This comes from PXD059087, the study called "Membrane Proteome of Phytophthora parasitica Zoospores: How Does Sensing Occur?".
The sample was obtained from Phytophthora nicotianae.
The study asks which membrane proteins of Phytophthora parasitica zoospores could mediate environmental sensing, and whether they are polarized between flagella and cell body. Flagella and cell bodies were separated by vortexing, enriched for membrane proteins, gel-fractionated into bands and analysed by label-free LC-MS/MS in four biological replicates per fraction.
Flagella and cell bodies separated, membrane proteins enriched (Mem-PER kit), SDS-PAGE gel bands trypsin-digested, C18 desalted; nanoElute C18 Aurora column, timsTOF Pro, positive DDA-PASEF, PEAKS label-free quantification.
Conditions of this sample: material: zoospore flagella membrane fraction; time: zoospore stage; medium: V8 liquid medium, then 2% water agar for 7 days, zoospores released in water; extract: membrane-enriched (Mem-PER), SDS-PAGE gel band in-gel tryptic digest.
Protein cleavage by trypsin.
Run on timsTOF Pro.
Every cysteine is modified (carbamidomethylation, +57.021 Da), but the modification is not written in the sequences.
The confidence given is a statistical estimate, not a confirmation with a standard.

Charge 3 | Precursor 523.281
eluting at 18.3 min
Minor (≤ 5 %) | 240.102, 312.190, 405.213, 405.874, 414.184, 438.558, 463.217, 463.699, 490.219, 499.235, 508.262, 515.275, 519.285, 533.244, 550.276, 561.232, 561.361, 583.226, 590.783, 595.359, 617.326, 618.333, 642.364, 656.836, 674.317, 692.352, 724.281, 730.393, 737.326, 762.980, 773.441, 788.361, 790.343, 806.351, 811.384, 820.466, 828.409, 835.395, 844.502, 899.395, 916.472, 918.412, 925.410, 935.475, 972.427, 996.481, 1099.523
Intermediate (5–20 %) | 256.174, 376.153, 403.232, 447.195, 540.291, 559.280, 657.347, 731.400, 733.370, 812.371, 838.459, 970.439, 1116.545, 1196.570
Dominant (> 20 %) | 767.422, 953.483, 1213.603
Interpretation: AALVPYDANIHNAAK, almost certain, 99%
PTMs: none
Formula: C70H110N20O21
Theoretical neutral mass: 1566.8154 Da
Measured neutral mass: 1566.821 Da
Cleavage: one end was not made by the enzyme
Peak identities: {"403.232": "y4", "540.291": "y5", "767.422": "y7", "838.459": "y8", "953.483": "y9", "1116.545": "y10", "1213.603": "y11", "656.836": "y12^2+", "935.475": "y9-H2O", "1099.523": "y10-NH3", "1196.570": "y11-NH3", "376.153": "internal PYD", "561.232": "internal PYDAN", "674.317": "internal PYDANI"}